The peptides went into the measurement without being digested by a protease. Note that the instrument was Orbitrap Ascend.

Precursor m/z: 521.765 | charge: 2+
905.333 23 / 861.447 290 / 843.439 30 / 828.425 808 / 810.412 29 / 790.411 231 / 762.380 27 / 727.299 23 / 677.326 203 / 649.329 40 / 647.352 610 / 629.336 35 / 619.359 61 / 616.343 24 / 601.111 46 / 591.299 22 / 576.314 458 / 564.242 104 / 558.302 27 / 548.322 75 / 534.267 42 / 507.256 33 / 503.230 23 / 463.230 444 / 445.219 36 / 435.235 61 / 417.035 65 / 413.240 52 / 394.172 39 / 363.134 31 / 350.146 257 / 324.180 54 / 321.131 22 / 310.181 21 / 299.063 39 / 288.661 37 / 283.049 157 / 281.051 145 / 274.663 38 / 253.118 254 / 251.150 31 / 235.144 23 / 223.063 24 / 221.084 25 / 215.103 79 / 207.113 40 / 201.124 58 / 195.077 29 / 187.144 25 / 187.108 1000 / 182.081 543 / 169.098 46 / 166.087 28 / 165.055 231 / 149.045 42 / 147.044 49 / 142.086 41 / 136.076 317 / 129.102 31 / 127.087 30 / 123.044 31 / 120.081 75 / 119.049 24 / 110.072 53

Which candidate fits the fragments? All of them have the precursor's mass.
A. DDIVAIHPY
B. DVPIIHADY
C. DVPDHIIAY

Chosen: C (DVPDHIIAY). How many b and y ions match? 2 for A, 4 for B and 9 for C.

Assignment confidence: 99%
Annotated peaks:
* 182.081 = y1 +Y
* 253.118 = y2 +A
* 616.343 = y5 +HII
* 828.425 = y7 +PD
* 215.103 = b2 +DV
* 564.242 = b5 +PDH
* 677.326 = b6 +I
* 790.411 = b7 +I
* 861.447 = b8 +A
* 810.412 = y7-H2O
* 843.439 = b8-H2O
* 187.108 = a2
* 649.329 = a6
* 251.150 = internal HI
* 350.146 = internal PDH
* 463.230 = internal PDHI
* 576.314 = internal PDHII
* 647.352 = internal PDHIIA
* 110.072 = immonium H
* 136.076 = immonium Y